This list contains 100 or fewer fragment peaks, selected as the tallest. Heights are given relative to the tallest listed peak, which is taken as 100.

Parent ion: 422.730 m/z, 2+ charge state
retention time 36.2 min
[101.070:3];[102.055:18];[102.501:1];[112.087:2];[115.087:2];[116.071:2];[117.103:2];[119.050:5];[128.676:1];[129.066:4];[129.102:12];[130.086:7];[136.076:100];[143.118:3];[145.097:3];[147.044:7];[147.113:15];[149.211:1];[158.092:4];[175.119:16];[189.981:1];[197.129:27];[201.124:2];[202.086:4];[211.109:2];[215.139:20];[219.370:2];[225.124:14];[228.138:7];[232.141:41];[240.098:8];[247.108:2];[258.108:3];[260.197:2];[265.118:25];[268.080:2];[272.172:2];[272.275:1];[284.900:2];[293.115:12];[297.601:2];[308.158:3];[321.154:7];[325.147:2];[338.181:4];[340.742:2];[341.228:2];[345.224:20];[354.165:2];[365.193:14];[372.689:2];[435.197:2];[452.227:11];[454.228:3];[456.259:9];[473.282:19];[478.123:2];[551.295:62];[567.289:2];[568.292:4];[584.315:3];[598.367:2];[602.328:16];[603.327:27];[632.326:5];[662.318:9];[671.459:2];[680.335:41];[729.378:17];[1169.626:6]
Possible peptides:
* ELEQIGR [99%]
Theoretical neutral mass: 843.4450 Da; Matched intensity: 27%; Bonds covered: 5 of 6; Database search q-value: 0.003; Organism: Drosophila melanogaster; Observed mass: 843.445 Da; Stretches of unproven order: E1-L2
Peak assignments:
101.070  imm(Q)
102.055  a1
112.087  imm(R-NH3)
158.092  y1-NH3
175.119  y1
215.139  a2
225.124  b2-H2O
232.141  y2
345.224  y3
354.165  b3-H2O
456.259  y4-NH3
473.282  y4
584.315  y5-H2O
602.328  y5

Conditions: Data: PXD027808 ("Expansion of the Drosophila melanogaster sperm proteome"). The specimen is from Drosophila melanogaster. Sample details: strain: w1118; material: sperm from seminal vesicles; time: 7 days old; medium: cornmeal medium. The sample was digested using trypsin. The experiment used Q Exactive as its mass spectrometer.